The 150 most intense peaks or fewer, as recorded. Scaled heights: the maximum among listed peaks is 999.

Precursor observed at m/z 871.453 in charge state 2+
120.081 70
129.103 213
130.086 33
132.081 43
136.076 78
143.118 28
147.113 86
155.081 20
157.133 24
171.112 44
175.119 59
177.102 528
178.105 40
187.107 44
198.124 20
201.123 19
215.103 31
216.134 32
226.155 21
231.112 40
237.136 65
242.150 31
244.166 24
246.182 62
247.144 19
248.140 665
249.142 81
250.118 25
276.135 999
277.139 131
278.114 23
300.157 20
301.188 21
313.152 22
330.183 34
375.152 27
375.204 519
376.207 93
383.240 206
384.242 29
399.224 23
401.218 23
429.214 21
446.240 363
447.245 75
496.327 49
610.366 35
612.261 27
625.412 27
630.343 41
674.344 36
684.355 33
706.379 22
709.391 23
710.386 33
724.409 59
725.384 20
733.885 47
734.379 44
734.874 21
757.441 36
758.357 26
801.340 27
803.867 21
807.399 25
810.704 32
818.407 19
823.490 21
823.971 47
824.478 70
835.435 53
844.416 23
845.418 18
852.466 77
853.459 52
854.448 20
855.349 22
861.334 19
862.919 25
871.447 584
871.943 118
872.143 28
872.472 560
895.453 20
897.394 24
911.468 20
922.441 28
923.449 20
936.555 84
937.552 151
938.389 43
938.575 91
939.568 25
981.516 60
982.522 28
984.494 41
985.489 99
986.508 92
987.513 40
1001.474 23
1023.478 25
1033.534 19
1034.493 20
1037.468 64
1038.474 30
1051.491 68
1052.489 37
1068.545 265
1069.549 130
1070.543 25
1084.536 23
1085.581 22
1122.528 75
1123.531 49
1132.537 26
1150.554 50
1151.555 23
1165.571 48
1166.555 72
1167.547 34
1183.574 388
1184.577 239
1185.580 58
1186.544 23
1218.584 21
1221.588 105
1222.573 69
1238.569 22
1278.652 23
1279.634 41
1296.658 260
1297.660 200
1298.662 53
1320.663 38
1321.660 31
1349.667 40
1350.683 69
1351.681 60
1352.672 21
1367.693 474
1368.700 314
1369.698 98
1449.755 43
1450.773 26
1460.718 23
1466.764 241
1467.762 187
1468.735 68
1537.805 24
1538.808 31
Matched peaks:
m/z 147.113: y1
m/z 246.182: y2
m/z 383.240: y3
m/z 496.327: y4
m/z 610.366: y5
m/z 724.409: y6
m/z 852.466: y7
m/z 981.516: y8
m/z 1068.545: y9
m/z 1183.574: y10
m/z 1296.658: y11
m/z 1367.693: y12
m/z 684.355: y12 2+
m/z 1466.764: y13
m/z 733.885: y13 2+
m/z 1537.805: y14
m/z 276.135: b2
m/z 375.204: b3
m/z 446.240: b4
m/z 674.344: b6
m/z 1132.537: b10
m/z 129.103: y1-H2O
m/z 130.086: y1-NH3
m/z 835.435: y7-NH3
m/z 1165.571: y10-H2O
m/z 1166.555: y10-NH3
m/z 1278.652: y11-H2O
m/z 1279.634: y11-NH3
m/z 1350.683: y12-NH3
m/z 177.102: a1
m/z 248.140: a2
m/z 871.447: p 2+
m/z 143.118: int. AV-CO
m/z 171.112: int. AV
m/z 237.136: int. HV
m/z 242.150: int. AVA
m/z 300.157: int. ALD
m/z 399.224: int. VALD
m/z 120.081: Imm-F
m/z 178.105: a1 iso1
m/z 249.142: a2 iso1
m/z 277.139: b2 iso1
m/z 376.207: b3 iso1
m/z 384.242: y3 iso1
m/z 447.245: b4 iso1
m/z 871.943: p 2+ iso1
m/z 982.522: y8 iso1
m/z 1069.549: y9 iso1
m/z 1184.577: y10 iso1
m/z 1185.580: y10 iso2
m/z 1297.660: y11 iso1
m/z 1298.662: y11 iso2
m/z 1351.681: y12-NH3 iso1
m/z 1352.672: y12-NH3 iso2
m/z 1368.700: y12 iso1
m/z 1369.698: y12 iso2
m/z 1467.762: y13 iso1
m/z 1538.808: y14 iso1
Call: (+57.02)-FAVALDSEQNNIHVK [0.90]
Chemical formula: C76H120N22O25
Monoisotopic mass: 1740.8795 Da
Bond coverage: 14 of 14
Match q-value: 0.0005
Source protein: Transcription elongation factor SPT5 (SUPT5H, O00267)
Position in protein: 583-597
Species: Homo sapiens
Neutral mass: 1740.891 Da
Order not fixed by the main ion series: none

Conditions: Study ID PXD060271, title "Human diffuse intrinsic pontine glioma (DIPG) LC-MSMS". The sample under study is from Homo sapiens. Enzyme used for proteolysis: trypsin. MS/MS on Q Exactive HF, fragmentation by HCD.